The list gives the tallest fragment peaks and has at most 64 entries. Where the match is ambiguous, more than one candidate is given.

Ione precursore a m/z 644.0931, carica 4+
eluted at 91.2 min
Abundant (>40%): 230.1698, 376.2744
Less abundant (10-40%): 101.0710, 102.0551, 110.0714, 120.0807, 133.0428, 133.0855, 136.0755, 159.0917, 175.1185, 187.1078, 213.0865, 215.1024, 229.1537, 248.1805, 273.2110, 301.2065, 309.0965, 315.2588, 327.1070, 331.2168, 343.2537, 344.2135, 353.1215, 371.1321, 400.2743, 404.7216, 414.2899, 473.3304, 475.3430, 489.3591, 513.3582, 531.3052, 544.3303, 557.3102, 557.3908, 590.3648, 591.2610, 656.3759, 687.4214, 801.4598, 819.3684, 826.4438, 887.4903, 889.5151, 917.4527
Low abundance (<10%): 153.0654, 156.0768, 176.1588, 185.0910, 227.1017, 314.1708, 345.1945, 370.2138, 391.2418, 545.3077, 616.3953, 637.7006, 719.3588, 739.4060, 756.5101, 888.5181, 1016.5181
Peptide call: (+229.16)-TPEVTC(+57.02)VVVDVSQENPDVK(+229.16) (prob. 0.99)
Modifications: a TMT 6/10/11-plex tag on the N-terminus, carbamidomethylation on C6 and a TMT 6/10/11-plex tag on K19; Explained intensity: 39%; Bond coverage: 10 of 18; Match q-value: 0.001; Residues whose order the peaks leave open: P2-E3, T5-C6, V8-E14
Peaks accounted for:
cleaved tag 230.1698
y1 376.2744
y4 687.4214
b3 557.3102
y2 475.3430
immonium C(cam) 133.0428
b4 656.3759
a2 400.2743
immonium E 102.0551
immonium Q 101.0710
b1 331.2168
y3 590.3648
y4^2 344.2135
b6 917.4527
y5 801.4598
int(VVD) 314.1708
b7 1016.5181
b5-18 739.4060

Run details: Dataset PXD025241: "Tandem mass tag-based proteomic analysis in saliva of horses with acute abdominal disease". Organism of origin: Equus caballus. Recorded for this sample: material: saliva; mixed conditions: acute abdominal disease and healthy horses with pooled internal standard. Cleaved with trypsin. Spectra from Q Exactive Plus.